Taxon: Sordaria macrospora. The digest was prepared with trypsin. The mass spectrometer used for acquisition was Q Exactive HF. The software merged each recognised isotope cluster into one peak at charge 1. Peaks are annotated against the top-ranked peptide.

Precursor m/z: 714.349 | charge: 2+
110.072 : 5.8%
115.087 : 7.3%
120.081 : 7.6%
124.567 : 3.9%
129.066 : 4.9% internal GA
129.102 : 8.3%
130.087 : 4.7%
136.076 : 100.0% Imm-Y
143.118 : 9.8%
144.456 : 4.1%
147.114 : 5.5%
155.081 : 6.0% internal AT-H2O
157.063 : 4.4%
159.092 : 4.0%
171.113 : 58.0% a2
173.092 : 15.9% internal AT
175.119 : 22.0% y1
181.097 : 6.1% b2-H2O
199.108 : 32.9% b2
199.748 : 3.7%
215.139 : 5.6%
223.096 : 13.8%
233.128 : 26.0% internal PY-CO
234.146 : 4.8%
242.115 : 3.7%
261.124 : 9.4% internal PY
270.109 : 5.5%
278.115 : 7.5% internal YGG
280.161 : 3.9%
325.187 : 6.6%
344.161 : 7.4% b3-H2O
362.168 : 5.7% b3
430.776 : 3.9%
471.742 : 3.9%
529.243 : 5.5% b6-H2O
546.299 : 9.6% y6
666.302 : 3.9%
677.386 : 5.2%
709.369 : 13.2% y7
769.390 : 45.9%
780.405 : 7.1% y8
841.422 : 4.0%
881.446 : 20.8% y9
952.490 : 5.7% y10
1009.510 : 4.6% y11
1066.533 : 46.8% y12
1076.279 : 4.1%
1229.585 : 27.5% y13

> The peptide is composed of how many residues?
The peptide is 15 residues long.

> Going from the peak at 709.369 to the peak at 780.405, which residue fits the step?
The gap is 71.036, which matches alanine (A), residue mass 71.037.

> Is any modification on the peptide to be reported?
No reportable modification.

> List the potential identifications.
TPYGGATAYGGIGSR - high

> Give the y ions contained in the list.
y1, y6, y7, y8, y9, y10, y11, y12 and y13.

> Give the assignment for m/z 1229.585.
Ion y13 is the peak at m/z 1229.585: the last 13 residues (YGGATAYGGIGSR), charge 1+.

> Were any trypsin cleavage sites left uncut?
Zero.